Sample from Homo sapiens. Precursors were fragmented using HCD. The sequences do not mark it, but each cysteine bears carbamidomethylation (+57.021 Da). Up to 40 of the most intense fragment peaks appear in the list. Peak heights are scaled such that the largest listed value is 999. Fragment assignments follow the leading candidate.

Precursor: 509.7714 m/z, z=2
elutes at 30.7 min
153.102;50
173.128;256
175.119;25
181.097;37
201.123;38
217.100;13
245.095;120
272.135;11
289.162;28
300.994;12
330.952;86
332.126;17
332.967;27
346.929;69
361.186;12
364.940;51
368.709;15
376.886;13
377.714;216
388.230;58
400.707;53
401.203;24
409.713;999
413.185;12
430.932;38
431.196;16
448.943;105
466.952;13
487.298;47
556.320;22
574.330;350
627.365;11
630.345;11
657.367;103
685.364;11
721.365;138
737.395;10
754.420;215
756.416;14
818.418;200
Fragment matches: {"y1 +R": 175.119, "y2 +N": 289.162, "y3 +V": 388.230, "y4 +V": 487.298, "y5 +S": 574.330, "y6 +M[+15.9949]": 721.365, "y6++": 361.186, "y7 +P": 818.418, "y7++": 409.713, "b2 +SL": 201.123, "y2-NH3": 272.135, "y5-H2O": 556.320, "y6-CH4SO": 657.367, "y7-CH4SO": 754.420, "y7-CH4SO++": 377.714, "y7-H2O++": 400.707, "y7-NH3++": 401.203, "a2": 173.128, "internal PM[+15.9949]-CO": 217.100, "internal PM[+15.9949]": 245.095, "internal PM[+15.9949]S": 332.126, "internal PM[+15.9949]SV": 431.196}
Best candidate: SLPM[+15.9949]SVVNR
Probability correct: 0.99
Mods: oxidation on M4
Precursor mass error: +0.5 ppm
From protein: Ferrochelatase, mitochondrial (FECH, P22830)
Taxon: Homo sapiens
Observed mass: 1017.528 Da